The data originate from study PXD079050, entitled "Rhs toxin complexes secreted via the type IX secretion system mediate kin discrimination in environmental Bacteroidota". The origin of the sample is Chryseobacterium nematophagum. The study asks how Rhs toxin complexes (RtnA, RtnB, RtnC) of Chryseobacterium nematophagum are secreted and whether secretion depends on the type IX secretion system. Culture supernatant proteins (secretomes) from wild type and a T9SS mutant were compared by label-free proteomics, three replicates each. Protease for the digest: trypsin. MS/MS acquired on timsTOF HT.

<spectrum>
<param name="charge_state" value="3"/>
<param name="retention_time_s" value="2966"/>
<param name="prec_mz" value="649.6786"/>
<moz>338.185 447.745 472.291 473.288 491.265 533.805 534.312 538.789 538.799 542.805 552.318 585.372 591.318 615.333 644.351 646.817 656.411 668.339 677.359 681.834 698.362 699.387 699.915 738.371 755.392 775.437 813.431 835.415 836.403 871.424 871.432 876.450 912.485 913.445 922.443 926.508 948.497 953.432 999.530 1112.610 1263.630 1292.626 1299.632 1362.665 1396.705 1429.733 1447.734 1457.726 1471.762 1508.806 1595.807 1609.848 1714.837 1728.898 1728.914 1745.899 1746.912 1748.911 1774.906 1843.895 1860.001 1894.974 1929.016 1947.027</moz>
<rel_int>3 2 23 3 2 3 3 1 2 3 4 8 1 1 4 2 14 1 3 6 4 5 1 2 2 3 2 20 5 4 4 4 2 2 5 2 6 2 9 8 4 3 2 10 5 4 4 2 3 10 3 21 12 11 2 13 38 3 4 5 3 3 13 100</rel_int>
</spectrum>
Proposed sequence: SLHTLFGDELC(cam)KVASLR(cit), probability 25%; something unlisted, probability 75%
Neutral mass: 1946.014 Da
Peak identities: b3 at 338.19; b5-H2O at 534.31; y9++ at 538.79; b5 at 552.32; y6-H2O at 656.41; y12++ at 698.36; b6 at 699.39; b8 at 871.43; y13 at 1508.81; y14 at 1609.85; y15-H2O at 1728.90; y15 at 1746.91; y16 at 1860.00; prec at 1947.03